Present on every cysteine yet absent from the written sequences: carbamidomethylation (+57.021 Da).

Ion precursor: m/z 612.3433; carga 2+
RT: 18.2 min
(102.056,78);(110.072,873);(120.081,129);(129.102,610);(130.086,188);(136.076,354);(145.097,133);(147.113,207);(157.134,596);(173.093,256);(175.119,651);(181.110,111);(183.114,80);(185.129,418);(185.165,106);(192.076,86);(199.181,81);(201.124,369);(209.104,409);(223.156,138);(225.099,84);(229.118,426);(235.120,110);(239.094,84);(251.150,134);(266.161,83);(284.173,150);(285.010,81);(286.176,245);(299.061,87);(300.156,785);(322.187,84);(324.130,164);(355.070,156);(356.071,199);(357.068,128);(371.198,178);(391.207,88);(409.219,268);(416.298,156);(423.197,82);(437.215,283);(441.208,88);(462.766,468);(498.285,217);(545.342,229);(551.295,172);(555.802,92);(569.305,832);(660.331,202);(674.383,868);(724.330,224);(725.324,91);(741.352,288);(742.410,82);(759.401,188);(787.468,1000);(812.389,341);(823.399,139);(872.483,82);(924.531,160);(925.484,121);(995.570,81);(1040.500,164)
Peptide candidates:
* LDAHIEELKR (99%)
Elemental formula: C53H90N16O17 | Theoretical neutral mass: 1222.6670 Da | Precursor mass error: +4.1 ppm | Backbone bonds with an ion: 8 of 9 | Protein: Centrosomal protein of 63 kDa (CEP63, Q96MT8) | Species: Homo sapiens
Fragment annotation:
- 102.06: immonium E
- 110.07: immonium H
- 175.12: y1
- 181.11: int(AH-CO)
- 201.12: a2
- 209.10: int(AH)
- 223.16: int(HI-CO)
- 229.12: b2
- 251.15: int(HI)
- 300.16: b3
- 322.19: int(AHI)
- 324.13: int(DAH)
- 409.22: a4
- 416.30: y3
- 437.22: b4
- 462.77: y7 2+
- 498.29: y8 2+
- 545.34: y4
- 555.80: y9 2+
- 674.38: y5
- 787.47: y6
- 924.53: y7
- 995.57: y8

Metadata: Biological source: Homo sapiens. The sample: material: purified centrosomes; extract: centrosome fraction; method: nanoLC-MS/MS, Q Exactive. Protease used: trypsin. Which fragmentation method? HCD.